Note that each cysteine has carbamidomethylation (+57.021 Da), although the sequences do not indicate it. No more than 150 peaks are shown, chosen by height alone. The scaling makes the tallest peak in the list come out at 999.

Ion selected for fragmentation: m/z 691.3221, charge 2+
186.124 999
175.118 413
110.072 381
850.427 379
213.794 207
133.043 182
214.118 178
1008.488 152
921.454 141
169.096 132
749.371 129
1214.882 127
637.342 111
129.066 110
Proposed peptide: NVCSATGSTSIQ(+0.98)R - very likely, 95%
Modifications: deamidation on Q12
Calculated mass: 1380.6303 Da
Explained intensity: 71%
Bonds covered: 6 of 12
Precursor neutral mass: 1380.630 Da
Order taken from the database: N1-V2, G7-Q12
Assignments:
y1 175.118
y7 749.371
y8 850.427
y9 921.454
y10 1008.488
b2 214.118
a2 186.124
C(cam) immonium 133.043

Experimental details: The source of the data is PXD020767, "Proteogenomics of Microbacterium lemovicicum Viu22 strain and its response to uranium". Organism of origin: Microbacterium sp. LEw-1055. The sample: strain: Viu22. The digestion used trypsin. The experiment used Q Exactive HF as its mass spectrometer.